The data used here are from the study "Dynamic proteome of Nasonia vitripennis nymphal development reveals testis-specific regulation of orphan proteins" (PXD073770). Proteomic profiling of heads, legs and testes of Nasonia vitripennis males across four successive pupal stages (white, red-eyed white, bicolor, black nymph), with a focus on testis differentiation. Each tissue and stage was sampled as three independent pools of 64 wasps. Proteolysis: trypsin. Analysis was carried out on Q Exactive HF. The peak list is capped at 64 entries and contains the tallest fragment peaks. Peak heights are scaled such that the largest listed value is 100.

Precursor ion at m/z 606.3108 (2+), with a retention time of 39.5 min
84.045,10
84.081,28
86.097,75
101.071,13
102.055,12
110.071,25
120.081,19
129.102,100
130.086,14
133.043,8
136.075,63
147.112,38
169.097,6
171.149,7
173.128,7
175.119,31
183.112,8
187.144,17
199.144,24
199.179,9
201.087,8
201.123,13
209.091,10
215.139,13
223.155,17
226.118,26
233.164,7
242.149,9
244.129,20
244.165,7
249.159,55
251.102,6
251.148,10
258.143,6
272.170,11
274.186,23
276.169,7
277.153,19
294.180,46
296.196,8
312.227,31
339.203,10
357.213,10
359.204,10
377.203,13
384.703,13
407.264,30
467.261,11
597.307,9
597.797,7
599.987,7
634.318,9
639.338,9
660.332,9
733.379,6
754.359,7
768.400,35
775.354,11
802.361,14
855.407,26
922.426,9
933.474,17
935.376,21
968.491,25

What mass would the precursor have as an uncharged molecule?
1210.607 Da, from (m/z − 1.00728) × 2.

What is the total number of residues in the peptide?
Number of residues: 10.

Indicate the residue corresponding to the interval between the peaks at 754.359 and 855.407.
Observed 101.048, residue mass 101.048, matched to threonine (T).

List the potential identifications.
DKLTDYVTEK (confident)

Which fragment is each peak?
immonium E-H2O 84.045
immonium K-NH3 84.081
immonium L/I 86.097
immonium E 102.055
y1-H2O 129.102
y1-NH3 130.086
immonium Y 136.075
y1 147.112
b2-H2O 226.118
b2 244.129
y2-H2O 258.143
b3-H2O 339.203
b3 357.213
y3 377.203
prec-H2O^2 597.307
prec-NH3^2 597.797
y5 639.338
y6 754.359
y7 855.407
y8 968.491